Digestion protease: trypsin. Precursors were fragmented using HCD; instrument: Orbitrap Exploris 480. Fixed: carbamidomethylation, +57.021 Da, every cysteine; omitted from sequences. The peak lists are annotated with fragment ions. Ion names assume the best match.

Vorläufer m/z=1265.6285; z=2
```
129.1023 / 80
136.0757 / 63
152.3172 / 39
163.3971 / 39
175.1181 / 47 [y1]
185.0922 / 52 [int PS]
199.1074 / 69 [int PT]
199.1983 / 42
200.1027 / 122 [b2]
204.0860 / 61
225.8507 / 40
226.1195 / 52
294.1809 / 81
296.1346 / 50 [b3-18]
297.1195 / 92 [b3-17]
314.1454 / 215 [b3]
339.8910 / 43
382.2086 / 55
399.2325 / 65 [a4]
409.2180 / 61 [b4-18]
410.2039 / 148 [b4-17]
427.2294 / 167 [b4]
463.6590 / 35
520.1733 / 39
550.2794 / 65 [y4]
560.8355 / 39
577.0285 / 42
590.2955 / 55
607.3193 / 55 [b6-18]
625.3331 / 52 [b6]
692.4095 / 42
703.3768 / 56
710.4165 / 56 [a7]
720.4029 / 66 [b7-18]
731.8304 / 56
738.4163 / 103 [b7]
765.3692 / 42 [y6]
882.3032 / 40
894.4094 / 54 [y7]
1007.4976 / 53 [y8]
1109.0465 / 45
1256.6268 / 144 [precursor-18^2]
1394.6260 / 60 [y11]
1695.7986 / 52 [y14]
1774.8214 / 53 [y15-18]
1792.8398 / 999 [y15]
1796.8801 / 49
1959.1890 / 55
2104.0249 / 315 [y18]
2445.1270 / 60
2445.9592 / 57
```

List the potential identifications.
* QANLPTIPSTLEEELETNPFMR (very high)

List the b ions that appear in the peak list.
b2, b3, b4, b6 and b7.